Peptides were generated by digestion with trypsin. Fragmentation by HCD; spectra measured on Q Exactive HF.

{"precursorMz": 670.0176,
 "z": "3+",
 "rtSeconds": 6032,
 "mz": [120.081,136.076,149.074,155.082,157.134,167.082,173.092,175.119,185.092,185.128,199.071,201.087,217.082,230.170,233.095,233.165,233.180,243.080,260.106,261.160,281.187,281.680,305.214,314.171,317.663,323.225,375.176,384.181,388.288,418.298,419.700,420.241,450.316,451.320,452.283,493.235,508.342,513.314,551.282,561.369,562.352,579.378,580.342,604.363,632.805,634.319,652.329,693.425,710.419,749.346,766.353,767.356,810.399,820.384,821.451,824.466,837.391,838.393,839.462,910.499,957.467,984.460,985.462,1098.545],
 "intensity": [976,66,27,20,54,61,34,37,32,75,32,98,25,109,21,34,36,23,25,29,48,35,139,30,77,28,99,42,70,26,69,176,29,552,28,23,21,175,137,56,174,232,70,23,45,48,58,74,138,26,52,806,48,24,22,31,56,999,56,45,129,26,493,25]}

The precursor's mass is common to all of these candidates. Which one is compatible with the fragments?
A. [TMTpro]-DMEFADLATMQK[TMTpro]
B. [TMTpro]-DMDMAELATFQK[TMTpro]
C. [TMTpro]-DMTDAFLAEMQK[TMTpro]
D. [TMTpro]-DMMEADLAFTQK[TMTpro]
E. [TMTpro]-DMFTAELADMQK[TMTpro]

C ([TMTpro]-DMTDAFLAEMQK[TMTpro]). Matching b and y ions: 5 for A, 4 for B, 12 for C, 4 for D and 5 for E.

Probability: 0.99
Ion assignments:
120.08  imm. F
157.13  LA-CO internal
173.09  AE-CO internal
185.13  LA internal
199.07  TD-H2O internal
201.09  AE internal
217.08  TD internal
233.10  MT internal
233.17  FL-CO internal
260.11  MQ internal
261.16  FL internal
281.68  y2-NH3++
305.21  intact tag
314.17  LAE internal
420.24  b1
451.32  y1
551.28  b2
561.37  y2-H2O
562.35  y2-NH3
579.38  y2
634.32  b3-H2O
652.33  b3
710.42  y3
749.35  b4-H2O
767.36  b4
810.40  a5
820.38  b5-H2O
821.45  y4-H2O
838.39  b5
839.46  y4
910.50  y5
957.47  a6
985.46  b6
1098.55  b7